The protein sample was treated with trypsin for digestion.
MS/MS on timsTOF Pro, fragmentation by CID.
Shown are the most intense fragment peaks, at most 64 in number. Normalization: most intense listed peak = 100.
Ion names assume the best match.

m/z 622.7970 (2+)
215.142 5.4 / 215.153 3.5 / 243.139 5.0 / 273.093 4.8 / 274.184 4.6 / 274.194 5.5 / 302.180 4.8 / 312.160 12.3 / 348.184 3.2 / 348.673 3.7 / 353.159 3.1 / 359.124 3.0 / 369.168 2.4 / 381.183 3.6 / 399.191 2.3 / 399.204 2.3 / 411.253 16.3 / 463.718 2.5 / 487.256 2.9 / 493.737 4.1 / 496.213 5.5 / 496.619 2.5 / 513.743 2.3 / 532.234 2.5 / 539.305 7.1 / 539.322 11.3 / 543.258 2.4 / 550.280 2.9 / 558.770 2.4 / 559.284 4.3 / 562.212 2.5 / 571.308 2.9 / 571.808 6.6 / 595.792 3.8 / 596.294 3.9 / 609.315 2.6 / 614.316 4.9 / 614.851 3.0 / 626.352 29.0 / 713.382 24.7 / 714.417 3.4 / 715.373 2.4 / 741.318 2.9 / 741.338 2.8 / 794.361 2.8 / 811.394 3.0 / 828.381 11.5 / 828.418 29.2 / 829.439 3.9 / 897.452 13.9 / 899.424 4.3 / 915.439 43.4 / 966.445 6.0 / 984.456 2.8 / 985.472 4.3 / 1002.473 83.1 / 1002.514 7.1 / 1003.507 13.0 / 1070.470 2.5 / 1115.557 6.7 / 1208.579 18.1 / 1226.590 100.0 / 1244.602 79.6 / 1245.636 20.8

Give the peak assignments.
y9 = 1002.473 | p = 1244.602 | y8 = 915.439 | y5 = 626.352 | y6 = 713.382 | y3 = 411.253 | b3-H2O = 312.160 | y7 = 828.381 | y4 = 539.305 | y10 = 1115.557 | a2 = 215.142 | b2 = 243.139 | a3 = 302.180 | y2 = 274.184 | y6-NH3^2+ = 348.673 | y6-H2O^2+ = 348.184 | int SQH = 353.159 | y7-NH3 = 811.394 | y9-H2O = 984.456 | y5-NH3 = 609.315 | b5 = 532.234 | b10 = 1070.470 | b4-H2O = 399.191

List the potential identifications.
{"ELSSDSSQHVR": "99%"}

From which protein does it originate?
Serine/threonine-protein phosphatase 2A 65 kDa regulatory subunit A alpha isoform (PP2AA1, Q38845), residues 326 to 336 (not unique: other genes encoding it, 6).